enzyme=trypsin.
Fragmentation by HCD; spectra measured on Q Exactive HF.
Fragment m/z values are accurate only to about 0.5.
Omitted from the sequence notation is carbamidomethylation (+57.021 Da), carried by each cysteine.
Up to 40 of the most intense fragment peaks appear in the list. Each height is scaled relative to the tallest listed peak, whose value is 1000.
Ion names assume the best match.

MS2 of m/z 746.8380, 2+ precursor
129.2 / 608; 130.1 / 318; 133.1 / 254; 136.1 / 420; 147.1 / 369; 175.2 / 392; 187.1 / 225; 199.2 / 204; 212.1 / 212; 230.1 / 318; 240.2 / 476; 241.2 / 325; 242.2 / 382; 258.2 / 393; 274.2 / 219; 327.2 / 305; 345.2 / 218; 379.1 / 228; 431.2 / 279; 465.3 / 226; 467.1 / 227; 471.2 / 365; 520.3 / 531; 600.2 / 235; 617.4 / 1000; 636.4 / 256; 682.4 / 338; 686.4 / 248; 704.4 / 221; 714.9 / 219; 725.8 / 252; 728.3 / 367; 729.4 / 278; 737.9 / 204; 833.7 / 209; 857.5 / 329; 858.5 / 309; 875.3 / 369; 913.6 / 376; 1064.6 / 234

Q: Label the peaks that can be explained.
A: 147.1 (y1); 520.3 (y4); 617.4 (y5); 704.4 (y6); 875.3 (y8); 258.2 (b2); 345.2 (b3); 129.2 (y1-H2O); 686.4 (y6-H2O); 327.2 (b3-H2O); 600.2 (b5-H2O); 230.1 (a2); 737.9 (precursor-H2O^2)

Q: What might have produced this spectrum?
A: QESCLGNSPPFEK
Est. probability: 0.99

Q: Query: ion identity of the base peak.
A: m/z: 617.4 | Ion: y5 | Description: the last 5 residues (PPFEK), charge 1+